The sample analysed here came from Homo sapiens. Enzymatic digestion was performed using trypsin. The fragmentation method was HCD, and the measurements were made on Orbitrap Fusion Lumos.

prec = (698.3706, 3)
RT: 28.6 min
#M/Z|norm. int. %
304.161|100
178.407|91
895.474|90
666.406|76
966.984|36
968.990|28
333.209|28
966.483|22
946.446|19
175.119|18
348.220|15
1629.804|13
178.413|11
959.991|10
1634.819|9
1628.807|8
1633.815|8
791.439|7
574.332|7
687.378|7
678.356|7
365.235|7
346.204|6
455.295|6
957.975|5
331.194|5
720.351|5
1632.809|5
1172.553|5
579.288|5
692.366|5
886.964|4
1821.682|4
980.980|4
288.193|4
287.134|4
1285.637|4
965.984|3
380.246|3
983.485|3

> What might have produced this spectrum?
[TMTpro]-NC[Carbamidomethyl]VLLSRPEISTDER 0.99

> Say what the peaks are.
175.12 = y1 | 287.13 = y2-NH3 | 304.16 = y2 | 574.33 = b7 2+ | 579.29 = b2 | 678.36 = b3 | 687.38 = b9 2+ | 692.37 = parent-H2O 3+ | 720.35 = y6 | 791.44 = b4 | 886.96 = b13-NH3 2+ | 895.47 = b13 2+ | 946.45 = y8 | 959.99 = b14 2+ | 1172.55 = y10-NH3 | 1285.64 = y11-NH3

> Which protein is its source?
Protein transport protein Sec24D (SEC24D, O94855), residues 852 to 866.

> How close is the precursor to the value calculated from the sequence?
The calculated m/z is 698.3709, so the error is -0.4 ppm.

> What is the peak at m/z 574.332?
m/z: 574.332 | Ion: b7 2+ | Description: the first 7 residues (NCVLLSR), charge 2+

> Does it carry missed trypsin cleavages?
None.